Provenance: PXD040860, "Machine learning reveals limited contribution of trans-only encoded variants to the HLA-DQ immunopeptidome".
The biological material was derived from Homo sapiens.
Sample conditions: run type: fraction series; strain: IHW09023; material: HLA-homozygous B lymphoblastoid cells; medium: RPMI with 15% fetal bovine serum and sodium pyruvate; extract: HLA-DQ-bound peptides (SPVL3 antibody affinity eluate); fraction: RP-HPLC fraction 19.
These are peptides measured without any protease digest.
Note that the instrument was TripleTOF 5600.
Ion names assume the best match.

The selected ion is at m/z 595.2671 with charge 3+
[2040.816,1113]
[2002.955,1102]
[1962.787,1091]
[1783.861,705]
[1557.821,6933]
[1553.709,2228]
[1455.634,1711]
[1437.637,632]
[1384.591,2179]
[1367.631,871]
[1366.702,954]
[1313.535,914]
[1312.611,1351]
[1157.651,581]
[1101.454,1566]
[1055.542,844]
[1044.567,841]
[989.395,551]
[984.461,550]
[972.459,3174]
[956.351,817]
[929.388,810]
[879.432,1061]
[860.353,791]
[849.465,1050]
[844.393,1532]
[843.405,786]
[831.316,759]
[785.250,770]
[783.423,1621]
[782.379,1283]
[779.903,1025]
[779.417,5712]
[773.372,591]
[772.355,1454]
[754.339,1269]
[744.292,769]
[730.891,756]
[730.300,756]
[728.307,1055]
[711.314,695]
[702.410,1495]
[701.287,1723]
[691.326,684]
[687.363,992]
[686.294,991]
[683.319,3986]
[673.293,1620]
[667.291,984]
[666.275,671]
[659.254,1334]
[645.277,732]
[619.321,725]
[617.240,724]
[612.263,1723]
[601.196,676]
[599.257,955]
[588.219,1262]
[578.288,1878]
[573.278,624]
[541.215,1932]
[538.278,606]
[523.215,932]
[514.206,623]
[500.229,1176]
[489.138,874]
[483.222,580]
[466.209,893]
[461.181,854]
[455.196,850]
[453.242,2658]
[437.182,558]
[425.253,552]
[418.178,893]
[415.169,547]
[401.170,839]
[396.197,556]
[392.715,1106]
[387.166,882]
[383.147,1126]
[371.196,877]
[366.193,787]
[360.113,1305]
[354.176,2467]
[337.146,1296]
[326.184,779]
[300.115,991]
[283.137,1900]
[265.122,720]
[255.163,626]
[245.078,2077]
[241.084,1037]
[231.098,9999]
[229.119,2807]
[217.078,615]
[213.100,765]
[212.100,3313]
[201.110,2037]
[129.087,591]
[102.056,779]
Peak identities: 102.056 (immonium E), 229.119 (b2), 231.098 (y2), 683.319 (y7), 701.287 (b6), 754.339 (b7-H2O), 772.355 (b7), 843.405 (b8), 1101.454 (b10), 1437.637 (b14-NH3), 1553.709 (b15)
Suggested sequence: IDEDEVAAEEPNAAVPD [90%]
PTMs: none | Formula: C74H114N18O33 | Calculated mass: 1782.7796 Da | Precursor mass error: -0.1 ppm | Share of listed intensity explained: 20% | Cleavages seen: 6 of 16 | Taxon: Homo sapiens | Measured neutral mass: 1782.779 Da | Residues whose order the peaks leave open: I1-D2, E3-V6, P11-V15, P16-D17